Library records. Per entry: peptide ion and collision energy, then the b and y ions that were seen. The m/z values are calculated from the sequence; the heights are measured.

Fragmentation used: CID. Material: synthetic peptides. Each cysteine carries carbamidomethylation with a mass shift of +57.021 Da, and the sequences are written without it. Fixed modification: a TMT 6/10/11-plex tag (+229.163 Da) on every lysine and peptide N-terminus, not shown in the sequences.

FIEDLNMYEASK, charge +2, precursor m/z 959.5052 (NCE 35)
1542.735	16.0 <b11>
1541.772	19.0 <y11>
1455.703	11.0 <b10>
1428.688	21.0 <y10>
1384.666	21.0 <b9>
1299.645	25.0 <y9>
1255.623	14.0 <b8>
1184.618	74.0 <y8>
1092.560	19.0 <b7>
1071.534	25.0 <y7>
961.519	4.0 <b6>
847.476	20.0 <b5>
826.451	24.0 <y5>
734.392	100.0 <b4>
663.387	18.0 <y4>
619.365	22.0 <b3>
534.345	27.0 <y3>
490.323	15.0 <b2>
463.308	15.0 <y2>
377.239	21.0 <b1>
376.276	12.0 <y1>

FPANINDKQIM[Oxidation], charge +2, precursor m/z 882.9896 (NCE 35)
1388.740	54.5 <y10>
1001.525	81.8 <b7>
993.524	9.1 <y6>
800.467	100.0 <b10++>
772.456	9.1 <b5>
764.454	36.4 <y4>
743.925	54.5 <b9++>
694.874	18.2 <y10++>
679.895	9.1 <b8++>
377.239	45.5 <b1>

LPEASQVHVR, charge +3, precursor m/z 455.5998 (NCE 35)
954.546	5.0 <b7>
855.477	13.0 <b6>
796.442	3.0 <y7>
727.419	17.0 <b5>
725.405	10.0 <y6>
640.387	67.0 <b4>
638.373	19.0 <y5>
595.840	7.0 <b9++>
569.350	91.0 <b3>
546.306	30.0 <b8++>
511.773	27.0 <y9++>
510.315	79.0 <y4>
463.246	4.0 <y8++>
440.307	52.0 <b2>
411.246	100.0 <y3>
398.725	53.0 <y7++>
363.206	38.0 <y6++>
343.254	31.0 <b1>
319.690	1.0 <y5++>
274.187	23.0 <y2>
255.661	16.0 <y4++>
206.127	15.0 <y3++>
175.119	15.0 <y1>

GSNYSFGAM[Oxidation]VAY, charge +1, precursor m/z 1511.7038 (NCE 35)
1330.630	100.0 <b11>
1259.593	77.0 <b10>
1225.519	2.0 <y11>
1160.524	47.0 <b9>
1138.487	1.0 <y10>
1013.489	62.0 <b8>
942.452	27.0 <b7>
885.430	39.0 <b6>
738.362	27.0 <b5>
651.330	18.0 <b4>
488.267	8.0 <b3>

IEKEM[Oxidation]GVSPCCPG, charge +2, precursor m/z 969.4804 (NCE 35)
1765.869	1.0 <b11>
1605.838	4.0 <b10>
1595.707	2.0 <y12>
1466.664	3.0 <y11>
1348.755	43.0 <b8>
1261.723	30.0 <b7>
1162.654	3.0 <b6>
1105.633	7.0 <b5>
958.597	9.0 <b4>
931.964	3.0 <b12++>
883.438	100.0 <b11++>
833.328	4.0 <y8>
829.555	7.0 <b3>
803.423	22.0 <b10++>
798.357	1.0 <y12++>
723.407	1.0 <b9++>
677.238	21.0 <y6>
674.881	18.0 <b8++>
631.365	9.0 <b7++>
590.206	33.0 <y5>
581.831	1.0 <b6++>
493.153	2.0 <y4>
472.297	5.0 <b2>
343.254	3.0 <b1>
333.123	8.0 <y3>

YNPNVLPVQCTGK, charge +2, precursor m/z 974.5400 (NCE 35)
1572.804	5.0 <b12>
1555.846	11.0 <y12>
1515.783	3.0 <b11>
1441.803	31.0 <y11>
1414.735	2.0 <b10>
1344.751	2.0 <y10>
1254.704	4.0 <b9>
1230.708	5.0 <y9>
1131.639	40.0 <y8>
1126.646	5.0 <b8>
1018.555	100.0 <y7>
930.525	81.0 <b6>
921.503	8.0 <y6>
822.434	13.0 <y5>
817.441	42.0 <b5>
778.427	3.0 <y12++>
721.405	2.0 <y11++>
718.372	9.0 <b4>
694.376	11.0 <y4>
672.879	1.0 <y10++>
615.858	3.0 <y9++>
604.329	6.0 <b3>
534.345	6.0 <y3>
509.781	2.0 <y7++>
507.276	26.0 <b2>
433.297	7.0 <y2>
393.234	12.0 <b1>
376.276	12.0 <y1>